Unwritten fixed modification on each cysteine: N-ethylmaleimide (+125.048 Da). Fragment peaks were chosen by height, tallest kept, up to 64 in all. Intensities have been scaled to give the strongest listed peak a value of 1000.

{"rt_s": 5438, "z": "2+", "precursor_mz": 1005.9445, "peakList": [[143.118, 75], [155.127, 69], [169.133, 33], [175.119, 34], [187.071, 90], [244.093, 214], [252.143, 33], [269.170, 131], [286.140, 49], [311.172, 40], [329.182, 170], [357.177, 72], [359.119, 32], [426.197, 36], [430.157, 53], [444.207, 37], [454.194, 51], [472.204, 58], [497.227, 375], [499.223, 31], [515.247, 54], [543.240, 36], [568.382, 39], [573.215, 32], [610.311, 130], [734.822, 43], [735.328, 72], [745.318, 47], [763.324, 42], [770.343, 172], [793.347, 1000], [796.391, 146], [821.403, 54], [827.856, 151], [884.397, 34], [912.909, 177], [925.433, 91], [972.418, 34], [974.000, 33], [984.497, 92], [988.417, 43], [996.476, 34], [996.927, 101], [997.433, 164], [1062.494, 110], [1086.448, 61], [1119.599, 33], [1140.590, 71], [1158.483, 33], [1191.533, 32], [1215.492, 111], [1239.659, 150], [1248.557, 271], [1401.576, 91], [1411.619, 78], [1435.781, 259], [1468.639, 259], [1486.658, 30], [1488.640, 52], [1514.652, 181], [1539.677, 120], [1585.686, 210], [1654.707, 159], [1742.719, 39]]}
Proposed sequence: GEGIDAGYGEHEWICNK[Label:13C(6)15N(2)] [confident, 99%]
Chemical formula: C81[13C]6H123N21[15N]2O30S | Precursor error: +3.8 ppm | Share of listed intensity explained: 63% | Backbone bonds with an ion: 15 of 16 | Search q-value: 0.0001 | Stretches of unproven order: G1-E2
Peak annotations: 155.127 [y1], 187.071 [b2], 244.093 [b3], 252.143 [y2-NH3], 269.170 [y2], 286.140 [internal-GID], 329.182 [a4], 357.177 [b4], 444.207 [a5], 454.194 [b5-H2O], 472.204 [b5], 497.227 [y3], 515.247 [a6], 543.240 [b6], 610.311 [y4], 734.822 [y11 2+], 735.328 [a8], 745.318 [b8-H2O], 763.324 [b8], 770.343 [y12 2+], 796.391 [y5], 827.856 [y13 2+], 884.397 [y14 2+], 912.909 [y15 2+], 925.433 [y6], 996.927 [parent-H2O 2+], 997.433 [parent-NH3 2+], 1062.494 [y7], 1086.448 [b11], 1191.533 [y8], 1215.492 [b12], 1248.557 [y9], 1401.576 [b13], 1411.619 [y10], 1468.639 [y11], 1486.658 [a14], 1514.652 [b14], 1539.677 [y12], 1654.707 [y13], 1742.719 [b15]

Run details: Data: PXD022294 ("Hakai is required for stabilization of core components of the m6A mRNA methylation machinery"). The specimen is from Drosophila melanogaster. Recorded for this sample: strain: S2R+; material: cells; silac mix: Hakai knockdown (heavy) vs lacZ control knockdown (light), forward. Digestion: trypsin. Fragment spectra were generated by HCD and measured on Q Exactive Plus.